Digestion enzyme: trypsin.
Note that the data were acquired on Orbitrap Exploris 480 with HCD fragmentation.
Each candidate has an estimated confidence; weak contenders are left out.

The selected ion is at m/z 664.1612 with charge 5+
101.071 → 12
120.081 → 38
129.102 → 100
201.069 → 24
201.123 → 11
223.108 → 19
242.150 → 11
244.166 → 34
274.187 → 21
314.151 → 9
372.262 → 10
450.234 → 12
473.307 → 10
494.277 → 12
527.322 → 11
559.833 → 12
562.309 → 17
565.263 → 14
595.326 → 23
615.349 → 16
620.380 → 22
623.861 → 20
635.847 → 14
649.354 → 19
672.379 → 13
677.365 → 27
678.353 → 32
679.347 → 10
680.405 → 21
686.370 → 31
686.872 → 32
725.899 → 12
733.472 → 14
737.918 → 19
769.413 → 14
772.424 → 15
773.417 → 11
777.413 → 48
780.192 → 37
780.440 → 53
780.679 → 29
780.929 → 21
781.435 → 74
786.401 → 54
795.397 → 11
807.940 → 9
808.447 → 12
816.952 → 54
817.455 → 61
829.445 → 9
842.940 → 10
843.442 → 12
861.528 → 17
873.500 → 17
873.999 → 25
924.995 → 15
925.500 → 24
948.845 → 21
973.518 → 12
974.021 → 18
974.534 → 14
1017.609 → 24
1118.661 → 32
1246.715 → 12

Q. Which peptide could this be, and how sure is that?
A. SYKADIVKFAFTPCLASDIQTGVQLFTKPK
Assignment confidence: confident

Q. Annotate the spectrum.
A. y2 = 244.166 | y3 = 372.262 | y4 = 473.307 | y5 = 620.380 | y6 = 733.472 | y7 = 861.528 | y9 = 1017.609 | y10 = 1118.661 | y10^2 = 559.833 | y11 = 1246.715 | y11^2 = 623.861 | y12^2 = 680.405 | y13^2 = 737.918 | y14^2 = 781.435 | y15^2 = 816.952 | y16^2 = 873.500 | y17^2 = 924.995 | y18^2 = 973.518 | y18^3 = 649.354 | b4 = 450.234 | b5 = 565.263 | b6 = 678.353 | b7 = 777.413 | b10^2 = 562.309 | b11^2 = 635.847 | b12^2 = 686.370 | b14^2 = 786.401 | b15^2 = 842.940 | y1-H2O = 129.102 | y11-NH3^2 = 615.349 | y14-H2O^2 = 772.424 | y15-H2O^2 = 807.940 | y15-NH3^2 = 808.447 | b12-H2O^2 = 677.365 | b13-H2O^2 = 725.899 | a2 = 223.108 | int PC = 201.069 | int IQ = 242.150 | int PCL = 314.151 | int KFAF = 494.277 | Imm-Q = 101.071 | Imm-F = 120.081 | b12^2 13C = 686.872 | y15^2 13C = 817.455 | b15^2 13C = 843.442 | y16^2 13C = 873.999 | y17^2 13C = 925.500 | y18^2 13C = 974.021